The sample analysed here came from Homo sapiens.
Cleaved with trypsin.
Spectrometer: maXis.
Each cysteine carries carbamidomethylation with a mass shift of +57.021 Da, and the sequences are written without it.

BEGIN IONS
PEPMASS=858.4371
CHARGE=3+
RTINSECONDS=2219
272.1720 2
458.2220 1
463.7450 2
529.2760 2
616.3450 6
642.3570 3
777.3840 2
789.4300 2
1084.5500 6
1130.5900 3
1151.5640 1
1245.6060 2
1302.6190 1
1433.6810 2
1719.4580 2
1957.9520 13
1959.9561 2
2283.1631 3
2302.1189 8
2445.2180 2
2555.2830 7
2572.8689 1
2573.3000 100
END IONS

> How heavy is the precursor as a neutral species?
By the relation M = (m/z − 1.00728) × 3, M is 2572.289 Da.

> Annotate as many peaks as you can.
272.1720 y2 +PR | 529.2760 y5 +AGE | 642.3570 y6 +L | 789.4300 y7 +F | 463.7450 y8^2 +H | 1130.5900 y10 +GF | 1245.6060 y11 +N(deam) | 1302.6190 y12 +G | 1433.6810 y13 +M | 1957.9520 y18 | 1084.5500 y20^2 +PI | 2445.2180 y22 +YN | 616.3450 b5 | 2302.1189 b21 | 1151.5640 b21^2 | 2573.3000 precursor

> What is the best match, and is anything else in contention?
KYNPIPSVQLMGN(deam)GFHFLAGEPR
Match confidence: very high

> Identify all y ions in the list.
y2, y5, y6, y7, y8, y10, y11, y12, y13, y18, y20 and y22.

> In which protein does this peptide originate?
Complement component C6 (C6, P13671), residues 183 to 205.

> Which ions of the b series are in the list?
b5 and b21.